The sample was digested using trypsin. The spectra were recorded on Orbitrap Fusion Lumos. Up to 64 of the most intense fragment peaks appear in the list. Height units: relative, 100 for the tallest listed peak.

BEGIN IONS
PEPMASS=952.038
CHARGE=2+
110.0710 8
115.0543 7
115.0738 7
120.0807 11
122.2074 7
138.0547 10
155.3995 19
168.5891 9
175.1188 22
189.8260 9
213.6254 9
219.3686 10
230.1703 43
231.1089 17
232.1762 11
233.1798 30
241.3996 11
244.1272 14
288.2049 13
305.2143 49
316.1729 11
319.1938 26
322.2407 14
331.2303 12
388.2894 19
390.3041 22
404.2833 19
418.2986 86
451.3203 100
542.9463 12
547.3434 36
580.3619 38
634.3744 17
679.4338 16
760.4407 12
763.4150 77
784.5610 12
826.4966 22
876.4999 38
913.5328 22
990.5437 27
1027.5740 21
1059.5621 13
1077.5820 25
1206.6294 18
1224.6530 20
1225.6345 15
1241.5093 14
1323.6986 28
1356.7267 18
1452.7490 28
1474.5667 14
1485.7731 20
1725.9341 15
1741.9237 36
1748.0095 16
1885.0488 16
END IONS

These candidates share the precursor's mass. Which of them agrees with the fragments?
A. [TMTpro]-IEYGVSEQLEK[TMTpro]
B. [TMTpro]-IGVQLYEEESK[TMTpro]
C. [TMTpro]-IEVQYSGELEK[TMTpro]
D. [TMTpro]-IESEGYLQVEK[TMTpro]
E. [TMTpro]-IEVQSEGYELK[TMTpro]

D - [TMTpro]-IESEGYLQVEK[TMTpro].

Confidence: almost certain
What each peak is: 305.21: intact tag | 390.30: a1 | 418.30: b1 | 451.32: y1 | 547.34: b2 | 580.36: y2 | 634.37: b3 | 679.43: y3 | 763.42: b4 | 1206.63: b8-18 | 1224.65: b8 | 1323.70: b9 | 1356.73: y9 | 1452.75: b10 | 1485.77: y10